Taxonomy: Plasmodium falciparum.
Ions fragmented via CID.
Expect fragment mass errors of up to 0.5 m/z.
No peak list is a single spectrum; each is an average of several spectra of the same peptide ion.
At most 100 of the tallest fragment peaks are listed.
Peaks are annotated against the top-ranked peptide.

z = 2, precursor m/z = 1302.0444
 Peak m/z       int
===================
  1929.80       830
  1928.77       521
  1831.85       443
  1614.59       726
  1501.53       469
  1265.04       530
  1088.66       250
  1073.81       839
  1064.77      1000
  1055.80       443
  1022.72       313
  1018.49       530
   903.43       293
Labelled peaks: 903.43 is b7 | 1018.49 is b8
Peptide candidates:
* MRNEENEDS[+79.9663]EGELTNVDSIITQ, probability 0.30
* MRNEENEDSEGELT[+79.9663]NVDSIITQ, probability 0.10
* MRNEENEDSEGELTNVDS[+79.9663]IITQ, probability 0.10
* MRNEENEDSEGELTNVDSIIT[+79.9663]Q, probability 0.05
* another sequence or form, probability 0.45
The doubt is over which residue is modified.